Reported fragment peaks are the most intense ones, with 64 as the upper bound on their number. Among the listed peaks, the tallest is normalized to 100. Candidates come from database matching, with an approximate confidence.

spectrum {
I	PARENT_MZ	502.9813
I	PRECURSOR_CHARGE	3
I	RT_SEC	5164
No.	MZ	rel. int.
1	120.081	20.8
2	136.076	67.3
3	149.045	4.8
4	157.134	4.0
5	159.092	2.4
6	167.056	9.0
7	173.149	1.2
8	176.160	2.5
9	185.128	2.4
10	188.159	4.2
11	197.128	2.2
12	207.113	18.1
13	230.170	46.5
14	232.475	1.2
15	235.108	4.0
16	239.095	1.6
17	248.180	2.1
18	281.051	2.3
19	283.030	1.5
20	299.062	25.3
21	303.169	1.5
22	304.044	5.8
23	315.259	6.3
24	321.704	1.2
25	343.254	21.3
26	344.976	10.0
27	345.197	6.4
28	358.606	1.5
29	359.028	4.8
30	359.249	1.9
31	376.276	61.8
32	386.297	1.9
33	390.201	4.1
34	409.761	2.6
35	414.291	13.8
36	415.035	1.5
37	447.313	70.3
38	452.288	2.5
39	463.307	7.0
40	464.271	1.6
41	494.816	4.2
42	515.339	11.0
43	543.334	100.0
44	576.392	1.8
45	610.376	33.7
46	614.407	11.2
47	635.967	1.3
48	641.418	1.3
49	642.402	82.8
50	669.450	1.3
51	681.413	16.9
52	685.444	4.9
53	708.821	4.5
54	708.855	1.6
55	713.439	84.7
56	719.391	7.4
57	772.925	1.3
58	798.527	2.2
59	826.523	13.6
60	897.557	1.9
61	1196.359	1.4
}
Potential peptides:
  (tmt)-LAEVALAYAK(tmt) (0.99)
Elemental formula: C65[13C]8H121N13[15N]2O18
Bond coverage: 9 of 9
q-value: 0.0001
Species: Mus musculus
Order not fixed by the main ion series: none
Peak assignments:
* 136.076 = imm. Y
* 157.134 = int AL-28
* 185.128 = int AL
* 207.113 = int AY-28
* 230.170 = cleaved tag
* 235.108 = int AY
* 315.259 = a1
* 343.254 = b1
* 359.249 = y1-17
* 376.276 = y1
* 386.297 = a2
* 414.291 = b2
* 447.313 = y2
* 515.339 = a3
* 543.334 = b3
* 610.376 = y3
* 614.407 = a4
* 642.402 = b4
* 681.413 = y4
* 685.444 = a5
* 713.439 = b5
* 798.527 = a6
* 826.523 = b6
* 897.557 = b7

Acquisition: The sample was prepared from Mus musculus. Digested with trypsin. MS used: Q Exactive HF.